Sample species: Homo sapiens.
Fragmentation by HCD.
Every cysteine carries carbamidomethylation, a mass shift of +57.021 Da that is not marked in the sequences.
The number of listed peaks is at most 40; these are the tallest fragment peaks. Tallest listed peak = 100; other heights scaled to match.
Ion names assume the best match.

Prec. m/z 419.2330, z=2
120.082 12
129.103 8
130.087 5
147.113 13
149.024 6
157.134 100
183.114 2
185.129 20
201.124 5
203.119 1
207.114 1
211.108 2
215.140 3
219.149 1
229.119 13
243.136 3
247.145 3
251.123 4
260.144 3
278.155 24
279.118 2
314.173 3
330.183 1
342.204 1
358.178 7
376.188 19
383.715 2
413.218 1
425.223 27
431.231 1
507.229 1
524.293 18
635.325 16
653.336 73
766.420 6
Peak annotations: imm. F (120.08) | y_1-H2O (129.10) | y_1-NH3 (130.09) | y_1 (147.11) | a_2 (157.13) | b_2 (185.13) | int EV-CO (201.12) | int EV-H2O (211.11) | int IE-CO (215.14) | int VF-CO (219.15) | int EV (229.12) | int IE (243.14) | int VF (247.15) | int FM-CO (251.12) | y_2-H2O (260.14) | y_2 (278.16) | int FM (279.12) | b_3 (314.17) | int IEV (342.20) | int EVF-H2O (358.18) | int EVF (376.19) | y_6++ (383.72) | y_3 (425.22) | int EVFM (507.23) | y_4 (524.29) | y_5-H2O (635.33) | y_5 (653.34) | y_6 (766.42)
Sequences that fit:
1. AIEVFMK: confident
Formula: C39H64N8O10S; Precursor mass error: +5.8 ppm; Share of listed intensity explained: 97%; Observed mass: 836.451 Da; Stretches of unproven order: none